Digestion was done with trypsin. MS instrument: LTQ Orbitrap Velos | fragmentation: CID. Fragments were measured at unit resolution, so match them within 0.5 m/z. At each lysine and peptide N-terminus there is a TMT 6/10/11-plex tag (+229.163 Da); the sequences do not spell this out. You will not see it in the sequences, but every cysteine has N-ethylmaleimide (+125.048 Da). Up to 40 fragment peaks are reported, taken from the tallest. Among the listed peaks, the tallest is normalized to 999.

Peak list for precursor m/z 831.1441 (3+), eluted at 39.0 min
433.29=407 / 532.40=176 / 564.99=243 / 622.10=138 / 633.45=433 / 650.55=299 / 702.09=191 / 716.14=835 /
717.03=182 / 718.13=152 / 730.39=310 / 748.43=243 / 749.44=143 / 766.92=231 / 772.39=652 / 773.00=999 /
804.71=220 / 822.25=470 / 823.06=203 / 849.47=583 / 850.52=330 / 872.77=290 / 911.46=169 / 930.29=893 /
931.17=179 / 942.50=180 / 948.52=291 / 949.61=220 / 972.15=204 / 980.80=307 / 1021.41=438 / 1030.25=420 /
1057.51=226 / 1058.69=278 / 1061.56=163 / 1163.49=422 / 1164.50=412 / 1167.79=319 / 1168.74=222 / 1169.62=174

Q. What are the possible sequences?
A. ESKPVENGMLVTDTVGK, 99%

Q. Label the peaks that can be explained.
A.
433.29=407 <y2> / 532.40=176 <y3> / 564.99=243 <b6^2+> / 622.10=138 <b7^2+> / 633.45=433 <y4> / 650.55=299 <b8^2+> / 702.09=191 <unassigned> / 716.14=835 <b9^2+> /
717.03=182 <unassigned> / 718.13=152 <unassigned> / 730.39=310 <unassigned> / 748.43=243 <y5> / 749.44=143 <y5 iso1> / 766.92=231 <unassigned> / 772.39=652 <b10^2+> / 773.00=999 <unassigned> /
804.71=220 <unassigned> / 822.25=470 <b11^2+> / 823.06=203 <unassigned> / 849.47=583 <y6> / 850.52=330 <y6 iso1> / 872.77=290 <b12^2+> / 911.46=169 <unassigned> / 930.29=893 <b13^2+> /
931.17=179 <unassigned> / 942.50=180 <unassigned> / 948.52=291 <y7> / 949.61=220 <y7 iso1> / 972.15=204 <unassigned> / 980.80=307 <b14^2+> / 1021.41=438 <unassigned> / 1030.25=420 <b15^2+> /
1057.51=226 <unassigned> / 1058.69=278 <b16^2+> / 1061.56=163 <y8> / 1163.49=422 <unassigned> / 1164.50=412 <unassigned> / 1167.79=319 <unassigned> / 1168.74=222 <unassigned> / 1169.62=174 <unassigned>

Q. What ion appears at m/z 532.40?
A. At m/z 532.40 the ion is y3, which denotes the last 3 residues (VGK), charge 1+.

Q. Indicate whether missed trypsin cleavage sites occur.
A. No missed cleavages.